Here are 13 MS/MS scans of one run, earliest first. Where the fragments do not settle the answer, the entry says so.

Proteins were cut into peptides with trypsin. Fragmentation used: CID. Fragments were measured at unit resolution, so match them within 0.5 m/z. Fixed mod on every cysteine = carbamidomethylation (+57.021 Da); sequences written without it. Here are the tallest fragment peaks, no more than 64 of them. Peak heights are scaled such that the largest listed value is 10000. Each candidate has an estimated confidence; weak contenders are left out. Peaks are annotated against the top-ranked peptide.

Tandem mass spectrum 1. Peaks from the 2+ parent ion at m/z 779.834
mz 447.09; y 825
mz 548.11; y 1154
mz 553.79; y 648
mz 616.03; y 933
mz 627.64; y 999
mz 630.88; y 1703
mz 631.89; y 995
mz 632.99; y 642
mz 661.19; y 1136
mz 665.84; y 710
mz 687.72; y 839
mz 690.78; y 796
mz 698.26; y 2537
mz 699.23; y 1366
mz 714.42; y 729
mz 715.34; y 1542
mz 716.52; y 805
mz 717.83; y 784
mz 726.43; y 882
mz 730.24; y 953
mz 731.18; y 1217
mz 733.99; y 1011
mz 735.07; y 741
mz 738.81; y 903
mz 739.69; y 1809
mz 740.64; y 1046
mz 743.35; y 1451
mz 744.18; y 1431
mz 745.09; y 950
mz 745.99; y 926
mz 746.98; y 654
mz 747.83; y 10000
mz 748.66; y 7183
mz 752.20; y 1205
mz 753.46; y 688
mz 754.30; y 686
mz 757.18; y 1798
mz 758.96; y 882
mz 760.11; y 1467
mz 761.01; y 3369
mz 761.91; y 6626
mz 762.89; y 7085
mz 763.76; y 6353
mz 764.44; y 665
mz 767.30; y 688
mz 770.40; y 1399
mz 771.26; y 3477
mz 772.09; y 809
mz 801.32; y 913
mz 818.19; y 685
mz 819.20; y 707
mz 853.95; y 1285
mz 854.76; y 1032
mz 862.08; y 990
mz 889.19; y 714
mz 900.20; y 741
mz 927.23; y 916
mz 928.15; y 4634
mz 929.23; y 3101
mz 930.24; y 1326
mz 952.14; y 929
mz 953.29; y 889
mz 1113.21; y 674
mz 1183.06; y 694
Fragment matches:
mz,ion
447.09,y4 or b4
548.11,y5
661.19,y6
698.26,y13^2
771.26,prec-H2O^2
Proposed peptides:
* YPDACGSM(ox)LTQSGR	0.90
Elemental formula: C62H99N19O24S2
Measured neutral mass: 1557.653 Da

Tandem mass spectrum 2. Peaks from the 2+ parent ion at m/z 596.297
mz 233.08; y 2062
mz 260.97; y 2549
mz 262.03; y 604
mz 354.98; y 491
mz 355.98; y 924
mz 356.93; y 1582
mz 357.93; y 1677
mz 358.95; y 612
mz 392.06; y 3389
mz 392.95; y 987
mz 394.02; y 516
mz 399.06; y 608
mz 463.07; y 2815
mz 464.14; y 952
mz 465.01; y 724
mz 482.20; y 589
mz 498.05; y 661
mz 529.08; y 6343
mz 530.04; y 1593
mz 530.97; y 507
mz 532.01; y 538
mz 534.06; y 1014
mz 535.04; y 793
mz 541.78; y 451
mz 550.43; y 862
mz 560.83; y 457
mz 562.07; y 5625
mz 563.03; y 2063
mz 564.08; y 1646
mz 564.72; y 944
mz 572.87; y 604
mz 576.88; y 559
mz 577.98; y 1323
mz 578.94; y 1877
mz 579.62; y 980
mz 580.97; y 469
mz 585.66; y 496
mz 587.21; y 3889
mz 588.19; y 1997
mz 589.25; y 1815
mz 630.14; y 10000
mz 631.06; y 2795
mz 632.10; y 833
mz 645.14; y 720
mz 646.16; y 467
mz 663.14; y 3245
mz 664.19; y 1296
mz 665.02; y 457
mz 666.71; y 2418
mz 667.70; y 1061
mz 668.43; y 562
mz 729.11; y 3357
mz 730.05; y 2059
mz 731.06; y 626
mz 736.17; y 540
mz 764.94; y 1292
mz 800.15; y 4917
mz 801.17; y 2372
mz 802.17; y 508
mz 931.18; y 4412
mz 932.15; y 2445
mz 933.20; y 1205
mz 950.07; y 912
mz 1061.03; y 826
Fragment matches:
mz,ion
233.08,a2
260.97,b2
392.06,b3
392.95,b3+i
463.07,b4
464.14,b4+i
529.08,y4
530.04,y4+i
534.06,a5
562.07,b5
563.03,b5+i
587.21,prec-H2O^2
630.14,y5
631.06,y5+i
645.14,b6-H2O
663.14,b6
664.19,b6+i
729.11,y6
730.05,y6+i
800.15,y7
801.17,y7+i
931.18,y8
932.15,y8+i
Proposed peptides:
* M(ox)IMAVTPEQR	0.95
Elemental formula: C49H86N14O16S2
Measured neutral mass: 1190.579 Da

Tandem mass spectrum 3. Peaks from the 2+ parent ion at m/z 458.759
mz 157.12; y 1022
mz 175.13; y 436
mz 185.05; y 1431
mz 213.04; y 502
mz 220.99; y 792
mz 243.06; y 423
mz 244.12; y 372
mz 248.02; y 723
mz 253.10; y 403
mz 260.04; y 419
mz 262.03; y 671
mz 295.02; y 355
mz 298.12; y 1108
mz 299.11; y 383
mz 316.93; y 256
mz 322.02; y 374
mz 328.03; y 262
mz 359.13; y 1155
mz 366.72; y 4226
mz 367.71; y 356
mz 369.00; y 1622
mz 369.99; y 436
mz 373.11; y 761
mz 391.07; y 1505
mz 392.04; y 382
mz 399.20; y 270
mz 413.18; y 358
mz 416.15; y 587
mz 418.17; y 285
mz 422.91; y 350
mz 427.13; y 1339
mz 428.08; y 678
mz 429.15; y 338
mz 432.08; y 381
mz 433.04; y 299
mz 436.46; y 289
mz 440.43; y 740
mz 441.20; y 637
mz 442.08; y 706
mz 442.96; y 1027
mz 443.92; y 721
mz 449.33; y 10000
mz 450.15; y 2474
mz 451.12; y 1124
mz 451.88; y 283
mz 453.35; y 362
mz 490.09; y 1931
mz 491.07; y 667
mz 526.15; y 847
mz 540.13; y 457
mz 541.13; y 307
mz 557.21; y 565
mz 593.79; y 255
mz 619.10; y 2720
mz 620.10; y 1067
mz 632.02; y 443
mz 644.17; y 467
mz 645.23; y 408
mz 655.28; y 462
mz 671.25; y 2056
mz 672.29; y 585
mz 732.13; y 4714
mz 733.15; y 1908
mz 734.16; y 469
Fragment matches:
mz,ion
157.12,a2 or y1-H2O
175.13,y1
185.05,b2
262.03,y2
298.12,b3
366.72,y6^2
391.07,y3
392.04,y3+i
427.13,b4
449.33,prec-H2O^2
490.09,y4
491.07,y4+i
526.15,b5
619.10,y5
620.10,y5+i
655.28,b6
732.13,y6
733.15,y6+i
Proposed peptides:
* ALLEVESR	0.99
Elemental formula: C39H69N11O14
Measured neutral mass: 915.503 Da

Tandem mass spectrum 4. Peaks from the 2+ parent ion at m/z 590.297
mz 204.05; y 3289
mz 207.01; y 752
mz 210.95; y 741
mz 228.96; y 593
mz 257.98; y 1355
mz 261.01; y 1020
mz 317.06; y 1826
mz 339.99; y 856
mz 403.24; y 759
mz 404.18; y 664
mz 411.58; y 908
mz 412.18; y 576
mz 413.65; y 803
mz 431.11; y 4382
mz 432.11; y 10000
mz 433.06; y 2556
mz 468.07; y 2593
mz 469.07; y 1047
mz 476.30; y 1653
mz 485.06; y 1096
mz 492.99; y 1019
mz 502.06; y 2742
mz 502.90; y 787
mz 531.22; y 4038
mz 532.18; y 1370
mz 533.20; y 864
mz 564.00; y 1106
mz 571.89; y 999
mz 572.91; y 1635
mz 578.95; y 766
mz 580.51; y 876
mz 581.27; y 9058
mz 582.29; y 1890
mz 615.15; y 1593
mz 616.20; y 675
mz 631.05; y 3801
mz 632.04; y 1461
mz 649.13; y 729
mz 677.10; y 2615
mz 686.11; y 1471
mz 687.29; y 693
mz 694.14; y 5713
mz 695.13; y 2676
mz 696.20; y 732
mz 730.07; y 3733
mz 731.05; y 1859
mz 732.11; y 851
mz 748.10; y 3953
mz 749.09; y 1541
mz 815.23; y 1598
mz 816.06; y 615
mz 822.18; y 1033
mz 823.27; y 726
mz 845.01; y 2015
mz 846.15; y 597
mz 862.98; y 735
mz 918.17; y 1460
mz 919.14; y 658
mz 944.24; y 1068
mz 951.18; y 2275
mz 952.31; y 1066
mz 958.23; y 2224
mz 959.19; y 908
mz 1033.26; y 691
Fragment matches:
mz,ion
204.05,y2
210.95,b2-H2O
228.96,b2
317.06,y3
339.99,b3-H2O
411.58,y7^2
432.11,y4
433.06,y4+i
468.07,b4-H2O
476.30,y8^2
531.22,y5
532.18,y5+i
581.27,prec-H2O^2
631.05,b5-H2O
632.04,b5-H2O+i
649.13,b5
694.14,y6
695.13,y6+i
730.07,b6-H2O
731.05,b6-H2O+i
748.10,b6
749.09,b6+i
822.18,y7
951.18,y8
952.31,y8+i
958.23,b8-H2O
959.19,b8-H2O+i
1033.26,b9
Proposed peptides:
* EVEQYVDIGK	0.99
Elemental formula: C52H82N12O19
Measured neutral mass: 1178.579 Da

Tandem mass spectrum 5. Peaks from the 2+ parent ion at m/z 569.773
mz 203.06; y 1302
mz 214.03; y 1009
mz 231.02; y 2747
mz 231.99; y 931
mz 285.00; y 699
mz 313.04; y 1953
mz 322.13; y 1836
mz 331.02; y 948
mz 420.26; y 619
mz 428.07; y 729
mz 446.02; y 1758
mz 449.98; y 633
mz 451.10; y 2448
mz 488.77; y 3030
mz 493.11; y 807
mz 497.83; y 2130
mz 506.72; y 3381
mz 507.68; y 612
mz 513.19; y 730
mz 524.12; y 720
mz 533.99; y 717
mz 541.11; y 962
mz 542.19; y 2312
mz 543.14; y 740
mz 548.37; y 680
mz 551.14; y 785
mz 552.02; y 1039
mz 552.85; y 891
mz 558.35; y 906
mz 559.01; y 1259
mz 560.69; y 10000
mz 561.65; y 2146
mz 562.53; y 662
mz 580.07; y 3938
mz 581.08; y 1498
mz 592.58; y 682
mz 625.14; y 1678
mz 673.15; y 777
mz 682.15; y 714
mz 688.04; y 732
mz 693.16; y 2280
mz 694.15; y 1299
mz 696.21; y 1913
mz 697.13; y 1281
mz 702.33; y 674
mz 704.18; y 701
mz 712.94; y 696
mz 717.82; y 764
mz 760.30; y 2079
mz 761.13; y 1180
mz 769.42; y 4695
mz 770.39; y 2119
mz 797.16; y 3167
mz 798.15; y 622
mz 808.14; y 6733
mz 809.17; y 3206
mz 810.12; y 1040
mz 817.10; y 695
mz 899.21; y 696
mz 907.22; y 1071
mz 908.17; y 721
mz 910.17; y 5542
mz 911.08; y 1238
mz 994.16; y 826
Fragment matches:
mz,ion
313.04,b4-H2O
322.13,y2
331.02,b4
428.07,b5-H2O
446.02,b5
451.10,y3
488.77,y8-H2O^2
497.83,y8^2
541.11,b6-H2O
559.01,b6
560.69,prec-H2O^2
580.07,y4
581.08,y4+i
688.04,b7
693.16,y5
694.15,y5+i
808.14,y6
809.17,y6+i
817.10,b8
907.22,y7
908.17,y7+i
Proposed peptides:
* SGSVDLEEFR	0.99
Elemental formula: C48H75N13O19
Measured neutral mass: 1137.531 Da

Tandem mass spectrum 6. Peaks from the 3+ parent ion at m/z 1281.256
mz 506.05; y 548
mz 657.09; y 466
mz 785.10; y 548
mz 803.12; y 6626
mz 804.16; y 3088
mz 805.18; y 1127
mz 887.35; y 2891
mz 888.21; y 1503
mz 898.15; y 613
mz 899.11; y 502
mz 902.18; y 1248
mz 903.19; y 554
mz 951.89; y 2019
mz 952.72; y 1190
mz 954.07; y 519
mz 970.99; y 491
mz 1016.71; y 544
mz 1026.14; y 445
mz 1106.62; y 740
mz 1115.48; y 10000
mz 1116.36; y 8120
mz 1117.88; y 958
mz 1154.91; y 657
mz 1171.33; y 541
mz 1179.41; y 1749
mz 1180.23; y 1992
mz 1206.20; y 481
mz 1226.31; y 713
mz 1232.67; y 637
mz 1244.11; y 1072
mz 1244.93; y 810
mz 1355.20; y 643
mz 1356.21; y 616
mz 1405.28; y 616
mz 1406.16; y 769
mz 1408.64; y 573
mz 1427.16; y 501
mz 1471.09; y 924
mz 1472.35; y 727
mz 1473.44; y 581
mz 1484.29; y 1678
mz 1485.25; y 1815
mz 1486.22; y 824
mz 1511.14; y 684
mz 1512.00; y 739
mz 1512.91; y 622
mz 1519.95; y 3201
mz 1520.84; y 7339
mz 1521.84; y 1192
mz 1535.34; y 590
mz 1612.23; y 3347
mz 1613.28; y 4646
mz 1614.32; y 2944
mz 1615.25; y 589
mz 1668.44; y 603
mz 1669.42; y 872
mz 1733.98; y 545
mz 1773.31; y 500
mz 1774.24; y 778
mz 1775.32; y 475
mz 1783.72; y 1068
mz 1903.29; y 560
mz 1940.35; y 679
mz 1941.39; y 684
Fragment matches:
mz,ion
506.05,y4
785.10,y7-H2O
803.12,y7
804.16,y7+i
887.35,y17^2
898.15,b9
902.18,y8
903.19,y8+i
951.89,y18^2
1115.48,y21^2
1179.41,y22^2
1244.11,y23^2
1405.28,y13
1406.16,b27^2
1408.64,y26^2
1471.09,b28^2
1472.35,y27^2
1484.29,b14
1485.25,b14+i
1511.14,b29-H2O^2
1519.95,b29^2
1613.28,y30-H2O^2
1668.44,b32^2
1774.24,b34-H2O^2
1783.72,b34^2
Proposed peptides:
* AVVEEAVEAKEEAEQPTEEPAAEEASSEVPAEKTEE	0.90
Elemental formula: C160H253N39O70
Measured neutral mass: 3840.746 Da

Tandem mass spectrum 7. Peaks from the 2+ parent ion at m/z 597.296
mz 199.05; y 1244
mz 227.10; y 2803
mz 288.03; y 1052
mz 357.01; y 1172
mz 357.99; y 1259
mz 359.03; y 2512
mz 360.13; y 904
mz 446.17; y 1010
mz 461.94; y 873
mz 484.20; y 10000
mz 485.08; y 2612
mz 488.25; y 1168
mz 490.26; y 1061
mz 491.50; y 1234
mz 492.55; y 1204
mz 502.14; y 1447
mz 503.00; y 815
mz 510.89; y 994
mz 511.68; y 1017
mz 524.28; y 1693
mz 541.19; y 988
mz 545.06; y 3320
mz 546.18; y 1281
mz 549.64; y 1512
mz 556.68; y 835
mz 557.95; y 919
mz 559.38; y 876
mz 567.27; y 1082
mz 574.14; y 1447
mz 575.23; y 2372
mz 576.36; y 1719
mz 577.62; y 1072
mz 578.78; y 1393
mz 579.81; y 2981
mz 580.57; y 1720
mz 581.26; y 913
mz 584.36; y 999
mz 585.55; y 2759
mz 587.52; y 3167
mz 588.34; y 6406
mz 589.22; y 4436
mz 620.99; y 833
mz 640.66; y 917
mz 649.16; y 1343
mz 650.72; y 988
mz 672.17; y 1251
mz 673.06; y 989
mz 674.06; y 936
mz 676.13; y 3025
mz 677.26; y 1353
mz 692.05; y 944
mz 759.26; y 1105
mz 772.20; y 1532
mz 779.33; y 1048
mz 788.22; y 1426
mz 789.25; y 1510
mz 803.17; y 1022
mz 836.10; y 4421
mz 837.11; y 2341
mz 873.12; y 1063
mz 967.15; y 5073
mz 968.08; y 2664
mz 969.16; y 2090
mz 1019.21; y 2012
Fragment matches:
mz,ion
199.05,a2
227.10,b2
288.03,y2
357.99,b3
359.03,y3
484.20,y8^2
545.06,y5
546.18,y5+i
588.34,prec-H2O^2
649.16,b5
676.13,y6
677.26,y6+i
836.10,y7
837.11,y7+i
967.15,y8
968.08,y8+i
1019.21,b9
Proposed peptides:
* LLMCMGEAIR	0.70
* LLMCMGEALR	0.25
These differ only by I and L, which have the same mass.
Measured neutral mass: 1192.577 Da

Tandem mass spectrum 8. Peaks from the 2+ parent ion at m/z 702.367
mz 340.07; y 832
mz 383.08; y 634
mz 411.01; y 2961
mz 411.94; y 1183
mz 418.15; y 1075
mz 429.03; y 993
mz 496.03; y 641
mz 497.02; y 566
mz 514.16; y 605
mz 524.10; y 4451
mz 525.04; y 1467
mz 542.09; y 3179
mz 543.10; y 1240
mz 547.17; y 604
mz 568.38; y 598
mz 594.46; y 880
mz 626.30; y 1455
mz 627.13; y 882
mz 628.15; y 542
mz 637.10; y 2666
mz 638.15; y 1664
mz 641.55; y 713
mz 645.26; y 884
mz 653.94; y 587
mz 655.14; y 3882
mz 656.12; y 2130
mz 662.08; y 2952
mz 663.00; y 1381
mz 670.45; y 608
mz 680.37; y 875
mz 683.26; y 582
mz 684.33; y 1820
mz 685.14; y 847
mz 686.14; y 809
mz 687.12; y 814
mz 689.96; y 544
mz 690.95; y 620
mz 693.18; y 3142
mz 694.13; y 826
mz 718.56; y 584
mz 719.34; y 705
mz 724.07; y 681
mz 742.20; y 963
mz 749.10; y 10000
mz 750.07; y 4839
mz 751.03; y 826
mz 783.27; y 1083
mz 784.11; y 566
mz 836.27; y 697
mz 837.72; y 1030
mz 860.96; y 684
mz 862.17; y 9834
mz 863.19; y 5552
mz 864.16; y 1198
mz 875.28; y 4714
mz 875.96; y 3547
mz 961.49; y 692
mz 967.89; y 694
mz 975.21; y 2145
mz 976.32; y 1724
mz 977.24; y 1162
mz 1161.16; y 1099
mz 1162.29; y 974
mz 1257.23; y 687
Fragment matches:
mz,ion
340.07,b3-H2O
411.01,b4-H2O
418.15,y4
429.03,b4
514.16,a5
524.10,b5-H2O or y10^2
542.09,b5
543.10,b5+i
547.17,y5
637.10,b6-H2O
655.14,b6
656.12,b6+i
662.08,y6
663.00,y6+i
693.18,prec-H2O^2
724.07,b7-H2O
742.20,b7
749.10,y7
750.07,y7+i
862.17,y8
863.19,y8+i
975.21,y9
Proposed peptides:
* ELDALLSDESLAK	0.99
Elemental formula: C60H102N14O24
Measured neutral mass: 1402.719 Da

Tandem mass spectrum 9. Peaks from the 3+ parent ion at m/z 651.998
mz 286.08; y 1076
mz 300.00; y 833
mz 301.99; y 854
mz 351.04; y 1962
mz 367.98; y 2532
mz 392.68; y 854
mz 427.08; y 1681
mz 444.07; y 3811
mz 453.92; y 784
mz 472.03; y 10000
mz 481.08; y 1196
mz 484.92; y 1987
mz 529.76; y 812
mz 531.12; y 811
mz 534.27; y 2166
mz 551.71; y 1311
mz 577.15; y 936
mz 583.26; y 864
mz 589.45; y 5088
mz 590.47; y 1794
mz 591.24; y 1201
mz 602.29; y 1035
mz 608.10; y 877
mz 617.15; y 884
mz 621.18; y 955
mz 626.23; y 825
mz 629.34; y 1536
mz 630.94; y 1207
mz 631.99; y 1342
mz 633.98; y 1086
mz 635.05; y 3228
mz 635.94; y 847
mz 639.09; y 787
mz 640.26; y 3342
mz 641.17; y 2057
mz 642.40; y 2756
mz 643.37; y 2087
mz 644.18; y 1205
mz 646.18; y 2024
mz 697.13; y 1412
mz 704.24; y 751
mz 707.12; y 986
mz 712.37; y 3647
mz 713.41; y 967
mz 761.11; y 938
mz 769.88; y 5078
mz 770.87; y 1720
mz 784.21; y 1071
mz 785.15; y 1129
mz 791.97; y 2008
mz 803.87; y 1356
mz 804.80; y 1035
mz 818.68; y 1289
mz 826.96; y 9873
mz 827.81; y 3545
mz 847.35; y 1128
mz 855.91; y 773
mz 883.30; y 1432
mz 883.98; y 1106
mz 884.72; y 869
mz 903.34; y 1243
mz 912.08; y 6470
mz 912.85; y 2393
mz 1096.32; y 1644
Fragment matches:
mz,ion
301.99,b3
484.92,y10^2 or b9-H2O^2
531.12,b5
534.27,y11^2
583.26,y5
589.45,y17^3
629.34,b12^2
640.26,y6
646.18,prec-H2O^3
704.24,y14-NH3^2
712.37,y14^2
769.88,y15^2
784.21,y8
826.96,y16^2
912.08,y18^2
Proposed peptides:
* MGLNDQDIVALSGGHTLGR	0.99
Elemental formula: C81H136N26O28S
Measured neutral mass: 1952.972 Da

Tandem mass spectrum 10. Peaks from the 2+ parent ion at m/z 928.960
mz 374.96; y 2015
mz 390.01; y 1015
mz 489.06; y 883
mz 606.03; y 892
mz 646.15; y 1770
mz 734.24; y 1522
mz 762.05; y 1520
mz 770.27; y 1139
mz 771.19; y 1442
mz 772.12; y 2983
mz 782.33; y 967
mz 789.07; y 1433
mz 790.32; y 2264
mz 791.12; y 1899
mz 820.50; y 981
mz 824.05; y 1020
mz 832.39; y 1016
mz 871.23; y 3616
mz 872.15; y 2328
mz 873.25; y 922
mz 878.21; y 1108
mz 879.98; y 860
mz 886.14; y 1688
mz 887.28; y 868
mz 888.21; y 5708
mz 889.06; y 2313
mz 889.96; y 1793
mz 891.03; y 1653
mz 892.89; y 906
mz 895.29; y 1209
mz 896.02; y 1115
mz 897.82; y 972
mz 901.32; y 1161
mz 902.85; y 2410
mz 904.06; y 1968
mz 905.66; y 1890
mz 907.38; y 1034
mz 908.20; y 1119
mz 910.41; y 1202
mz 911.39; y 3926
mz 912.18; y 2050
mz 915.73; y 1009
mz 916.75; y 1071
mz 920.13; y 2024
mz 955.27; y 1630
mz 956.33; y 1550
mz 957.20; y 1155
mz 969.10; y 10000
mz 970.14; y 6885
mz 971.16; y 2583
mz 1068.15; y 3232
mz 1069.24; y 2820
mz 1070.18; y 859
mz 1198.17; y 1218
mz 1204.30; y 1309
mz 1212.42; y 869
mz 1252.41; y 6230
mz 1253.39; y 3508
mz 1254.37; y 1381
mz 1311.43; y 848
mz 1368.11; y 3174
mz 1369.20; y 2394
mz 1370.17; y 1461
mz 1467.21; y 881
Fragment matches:
mz,ion
390.01,b3
489.06,b4
734.24,y14^2
771.19,b7-H2O
772.12,b7-NH3
789.07,b7
871.23,b8-NH3
888.21,b8
889.06,b8+i
969.10,y9
970.14,y9+i
1068.15,y10
1311.43,y12
1368.11,y13
1369.20,y13+i
1467.21,y14
Proposed peptides:
* YILVGNEVPSYMSEGAK	0.90
Elemental formula: C83H129N19O27S
Measured neutral mass: 1855.905 Da

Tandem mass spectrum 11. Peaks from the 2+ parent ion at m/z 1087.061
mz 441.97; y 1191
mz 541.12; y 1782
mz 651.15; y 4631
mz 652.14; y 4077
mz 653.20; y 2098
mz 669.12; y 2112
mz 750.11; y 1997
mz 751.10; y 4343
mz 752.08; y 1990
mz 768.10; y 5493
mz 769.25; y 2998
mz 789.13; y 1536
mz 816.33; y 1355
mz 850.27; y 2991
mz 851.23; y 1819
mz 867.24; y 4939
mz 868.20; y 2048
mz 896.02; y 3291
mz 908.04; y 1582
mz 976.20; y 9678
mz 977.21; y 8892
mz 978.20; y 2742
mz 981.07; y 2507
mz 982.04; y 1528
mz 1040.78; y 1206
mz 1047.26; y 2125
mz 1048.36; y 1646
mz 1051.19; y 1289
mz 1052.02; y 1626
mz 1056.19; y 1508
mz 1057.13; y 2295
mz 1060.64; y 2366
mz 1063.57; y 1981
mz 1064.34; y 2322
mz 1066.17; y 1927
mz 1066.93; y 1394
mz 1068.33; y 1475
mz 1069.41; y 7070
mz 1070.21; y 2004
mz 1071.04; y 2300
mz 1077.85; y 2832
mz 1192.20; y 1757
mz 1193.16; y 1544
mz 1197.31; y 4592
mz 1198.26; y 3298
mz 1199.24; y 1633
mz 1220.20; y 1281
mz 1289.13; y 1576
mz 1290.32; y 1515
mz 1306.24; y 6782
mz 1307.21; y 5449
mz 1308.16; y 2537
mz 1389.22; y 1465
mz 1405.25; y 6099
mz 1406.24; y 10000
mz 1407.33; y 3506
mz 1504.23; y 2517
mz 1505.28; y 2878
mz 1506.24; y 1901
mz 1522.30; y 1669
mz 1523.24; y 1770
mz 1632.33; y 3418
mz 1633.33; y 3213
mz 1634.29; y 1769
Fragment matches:
mz,ion
441.97,b4
541.12,b5
651.15,y5
669.12,b7
750.11,y6 or b8-H2O
751.10,b8-NH3
752.08,b8-NH3+i
768.10,b8
769.25,b8+i
850.27,b9-NH3
851.23,b9-NH3+i
867.24,b9
868.20,b9+i
976.20,y8
981.07,b10 or y18^2
1064.34,b11-H2O
1077.85,prec-H2O^2
1192.20,y10
1193.16,y10+i
1197.31,b12
1198.26,b12+i
1306.24,y11
1307.21,y11+i
1405.25,y12
1522.30,b15
1523.24,b15+i
1632.33,y15
1633.33,y15+i
Proposed peptides:
* LVNDVGAVVNTDPEVNNYLK	0.90
Elemental formula: C95H153N25O33
Measured neutral mass: 2172.107 Da

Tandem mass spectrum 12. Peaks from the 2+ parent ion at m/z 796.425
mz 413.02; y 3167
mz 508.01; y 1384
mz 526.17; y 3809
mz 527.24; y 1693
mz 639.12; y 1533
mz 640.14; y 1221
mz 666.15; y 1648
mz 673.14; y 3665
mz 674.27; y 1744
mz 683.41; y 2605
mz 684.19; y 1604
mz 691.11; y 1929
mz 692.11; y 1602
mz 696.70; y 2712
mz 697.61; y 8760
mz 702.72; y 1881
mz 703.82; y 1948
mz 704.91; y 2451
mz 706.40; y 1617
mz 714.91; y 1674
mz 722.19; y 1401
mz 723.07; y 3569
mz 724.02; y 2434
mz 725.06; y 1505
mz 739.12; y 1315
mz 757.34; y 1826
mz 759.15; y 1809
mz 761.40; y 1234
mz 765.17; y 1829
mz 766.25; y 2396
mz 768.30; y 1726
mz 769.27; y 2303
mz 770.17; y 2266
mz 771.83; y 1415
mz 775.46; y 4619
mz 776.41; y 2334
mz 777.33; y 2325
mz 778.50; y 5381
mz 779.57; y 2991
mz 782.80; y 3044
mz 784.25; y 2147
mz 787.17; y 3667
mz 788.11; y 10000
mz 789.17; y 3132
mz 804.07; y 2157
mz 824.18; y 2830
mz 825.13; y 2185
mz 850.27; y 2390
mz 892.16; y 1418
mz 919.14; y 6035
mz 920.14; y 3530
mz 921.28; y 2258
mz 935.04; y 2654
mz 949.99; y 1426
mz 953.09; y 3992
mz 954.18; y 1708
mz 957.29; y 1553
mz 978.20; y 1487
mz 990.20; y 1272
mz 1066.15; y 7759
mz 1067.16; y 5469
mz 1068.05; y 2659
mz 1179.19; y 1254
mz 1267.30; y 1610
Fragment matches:
mz,ion
508.01,b5-H2O
526.17,b5
527.24,b5+i
673.14,b6
674.27,b6+i
691.11,y6
787.17,prec-H2O^2
788.11,y7
789.17,y7+i
804.07,b7
919.14,y8
920.14,y8+i
1066.15,y9
1067.16,y9+i
Proposed peptides:
* LLVAEFMPNETLSK	0.90
Elemental formula: C72H118N16O22S
Measured neutral mass: 1590.835 Da

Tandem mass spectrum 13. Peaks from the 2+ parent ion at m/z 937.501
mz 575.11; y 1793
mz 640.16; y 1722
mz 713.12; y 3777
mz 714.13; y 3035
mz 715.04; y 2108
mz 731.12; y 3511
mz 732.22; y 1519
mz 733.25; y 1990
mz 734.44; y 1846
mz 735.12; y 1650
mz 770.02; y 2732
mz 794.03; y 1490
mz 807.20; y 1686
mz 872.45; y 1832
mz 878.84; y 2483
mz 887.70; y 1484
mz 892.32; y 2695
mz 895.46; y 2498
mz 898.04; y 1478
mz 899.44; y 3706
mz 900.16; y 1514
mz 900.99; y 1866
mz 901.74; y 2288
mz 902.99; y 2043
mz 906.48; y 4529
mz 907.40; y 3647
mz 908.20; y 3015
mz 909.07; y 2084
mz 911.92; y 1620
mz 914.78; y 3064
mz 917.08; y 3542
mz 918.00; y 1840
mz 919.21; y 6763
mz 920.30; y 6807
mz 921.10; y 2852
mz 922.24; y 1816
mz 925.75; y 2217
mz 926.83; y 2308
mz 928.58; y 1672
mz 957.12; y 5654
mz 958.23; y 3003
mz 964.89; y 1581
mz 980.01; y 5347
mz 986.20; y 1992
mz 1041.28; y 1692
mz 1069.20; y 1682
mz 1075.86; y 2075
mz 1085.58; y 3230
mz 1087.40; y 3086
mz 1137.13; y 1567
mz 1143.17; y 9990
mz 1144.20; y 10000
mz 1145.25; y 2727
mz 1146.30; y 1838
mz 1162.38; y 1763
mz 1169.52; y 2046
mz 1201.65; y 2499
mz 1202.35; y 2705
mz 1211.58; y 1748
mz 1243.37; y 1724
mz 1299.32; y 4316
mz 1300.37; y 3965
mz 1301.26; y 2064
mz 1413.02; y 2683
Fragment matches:
mz,ion
575.11,b5
713.12,b7-H2O
731.12,b7
732.22,b7+i
770.02,b8-H2O
900.16,y8
917.08,b9
918.00,b9+i
957.12,y9
958.23,y9+i
1069.20,y10-NH3
1143.17,y11
1299.32,y13
1300.37,y13+i
Proposed peptides:
* NFSLLGVGEGDDSPLLLK	0.90
Elemental formula: C84H136N20O28
Measured neutral mass: 1872.987 Da